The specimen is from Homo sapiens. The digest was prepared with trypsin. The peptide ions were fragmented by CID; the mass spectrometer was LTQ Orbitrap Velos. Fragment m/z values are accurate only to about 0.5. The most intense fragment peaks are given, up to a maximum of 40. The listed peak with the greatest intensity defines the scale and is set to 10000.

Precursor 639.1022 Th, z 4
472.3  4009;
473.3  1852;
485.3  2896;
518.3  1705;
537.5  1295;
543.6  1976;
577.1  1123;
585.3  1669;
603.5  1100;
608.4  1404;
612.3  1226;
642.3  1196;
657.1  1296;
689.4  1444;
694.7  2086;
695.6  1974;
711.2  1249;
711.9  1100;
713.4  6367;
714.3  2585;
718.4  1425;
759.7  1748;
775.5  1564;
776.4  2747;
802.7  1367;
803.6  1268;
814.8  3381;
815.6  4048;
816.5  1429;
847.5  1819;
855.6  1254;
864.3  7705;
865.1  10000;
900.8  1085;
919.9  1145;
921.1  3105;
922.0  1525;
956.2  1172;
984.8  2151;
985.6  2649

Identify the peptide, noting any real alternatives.
R[Label:13C(6)]ILELSGSSSEDSEK[Label:2H(4)]VIAGLYQR[Label:13C(6)] (firm, 99%)

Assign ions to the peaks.
472.3 (y3), 518.3 (b4), 585.3 (y4), 642.3 (y5), 713.4 (y6), 714.3 (y6 isotope), 718.4 (b6), 759.7 (y13++), 775.5 (b7), 814.8 (b15++), 855.6 (b16-H2O++), 864.3 (b16++), 921.1 (b17++)

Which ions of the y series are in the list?
y3, y4, y5, y6 and y13.

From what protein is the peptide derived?
DNA-dependent protein kinase catalytic subunit (PRKDC, P78527), residues 3358 to 3380.

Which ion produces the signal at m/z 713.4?
What appears at m/z 713.4 is y6, namely the last 6 residues (AGLYQR), charge 1+.